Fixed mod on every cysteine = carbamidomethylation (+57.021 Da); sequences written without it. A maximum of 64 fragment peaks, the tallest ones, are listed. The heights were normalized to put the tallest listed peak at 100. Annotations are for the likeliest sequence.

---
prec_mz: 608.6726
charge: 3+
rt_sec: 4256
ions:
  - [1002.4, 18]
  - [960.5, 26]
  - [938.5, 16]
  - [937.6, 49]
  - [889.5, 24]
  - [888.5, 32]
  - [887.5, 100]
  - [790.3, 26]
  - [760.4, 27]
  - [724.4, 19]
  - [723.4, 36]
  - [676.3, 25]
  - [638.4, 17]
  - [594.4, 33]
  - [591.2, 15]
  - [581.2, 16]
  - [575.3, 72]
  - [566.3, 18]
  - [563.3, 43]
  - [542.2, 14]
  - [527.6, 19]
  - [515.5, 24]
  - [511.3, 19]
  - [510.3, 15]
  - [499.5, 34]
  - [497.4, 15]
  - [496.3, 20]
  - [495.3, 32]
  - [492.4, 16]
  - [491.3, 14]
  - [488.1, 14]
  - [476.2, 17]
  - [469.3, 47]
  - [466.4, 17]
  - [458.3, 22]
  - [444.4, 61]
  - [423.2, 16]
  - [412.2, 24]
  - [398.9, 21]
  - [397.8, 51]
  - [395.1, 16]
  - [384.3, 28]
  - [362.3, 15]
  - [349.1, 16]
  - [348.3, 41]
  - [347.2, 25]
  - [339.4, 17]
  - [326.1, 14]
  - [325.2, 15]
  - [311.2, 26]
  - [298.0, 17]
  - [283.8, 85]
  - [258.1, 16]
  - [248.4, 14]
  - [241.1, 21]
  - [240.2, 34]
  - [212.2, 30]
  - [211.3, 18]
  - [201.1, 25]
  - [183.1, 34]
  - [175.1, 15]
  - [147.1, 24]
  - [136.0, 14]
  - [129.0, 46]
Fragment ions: y1 +K 147.1; y3 +AE 347.2; y4 +E 476.2; y5 +S 563.3; y6 +L 676.3; y7 +N 790.3; y8 +P 887.5; y8++ 444.4; y9 +D 1002.4; b3 +RVK 384.3; b5 +PI 594.4; b5++ 298.0; b6 +E 723.4; b6++ 362.3; b8 +VD 937.6; b8++ 469.3; b10++ +PN 575.3; y2-H2O 258.1; y4-H2O 458.3; b6 M+1 724.4; y8 M+1 888.5; b8 M+1 938.5
Top hit: RVKPIEVDPNLSEAEK (prob. 0.99)
Modified residues: none | Elemental formula: C79H134N22O27 | Mass error: +9.4 ppm | Intensity explained: 43% | Bond coverage: 11 of 15 | Neutral mass: 1822.996 Da | Order not fixed by the main ion series: R1-K3, P4-I5, A14-E15

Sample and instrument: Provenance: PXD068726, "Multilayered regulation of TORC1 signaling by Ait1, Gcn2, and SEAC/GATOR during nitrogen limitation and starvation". The sample derives from Saccharomyces cerevisiae. Digestion protease: trypsin. Tandem mass spectra were obtained on Orbitrap Fusion Lumos. Low-resolution MS/MS; allow 0.5 m/z on fragment masses.